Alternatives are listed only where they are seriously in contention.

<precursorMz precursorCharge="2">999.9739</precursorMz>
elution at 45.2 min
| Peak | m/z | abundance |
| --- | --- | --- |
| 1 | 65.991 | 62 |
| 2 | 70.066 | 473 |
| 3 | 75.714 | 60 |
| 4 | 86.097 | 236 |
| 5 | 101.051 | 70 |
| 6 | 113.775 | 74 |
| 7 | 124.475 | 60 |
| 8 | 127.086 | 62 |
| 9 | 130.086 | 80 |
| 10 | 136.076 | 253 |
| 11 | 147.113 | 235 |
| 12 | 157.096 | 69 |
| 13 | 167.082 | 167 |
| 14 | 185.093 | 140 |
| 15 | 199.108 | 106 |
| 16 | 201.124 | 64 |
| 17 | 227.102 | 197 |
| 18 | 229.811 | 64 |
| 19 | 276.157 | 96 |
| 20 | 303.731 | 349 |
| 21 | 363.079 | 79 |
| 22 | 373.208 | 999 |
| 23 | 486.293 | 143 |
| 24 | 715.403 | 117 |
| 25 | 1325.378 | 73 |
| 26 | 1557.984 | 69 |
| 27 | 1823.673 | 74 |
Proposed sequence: PSYSGSNNNQYTSLLPEK, probability 90%
PTMs: none
Chemical formula: C86H131N23O32
Share of listed intensity explained: 73%
Bonds covered: 5 of 17
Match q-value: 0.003
Ion assignments: 147.113: y1, 276.157: y2, 373.208: y3, 486.293: y4, 185.093: b2, 130.086: y1-NH3, 167.082: b2-H2O, 157.096: a2, 199.108: internal PE-CO, 201.124: internal SL, 227.102: internal PE, 70.066: immonium P, 86.097: immonium L/I, 136.076: immonium Y

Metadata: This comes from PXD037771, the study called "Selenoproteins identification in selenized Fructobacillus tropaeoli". Species: Fructobacillus tropaeoli. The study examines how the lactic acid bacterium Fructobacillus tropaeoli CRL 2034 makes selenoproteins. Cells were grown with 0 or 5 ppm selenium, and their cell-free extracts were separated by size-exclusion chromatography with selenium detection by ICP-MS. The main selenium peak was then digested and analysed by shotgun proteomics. The proteins had been digested by trypsin. These are HCD spectra acquired on Q Exactive HF.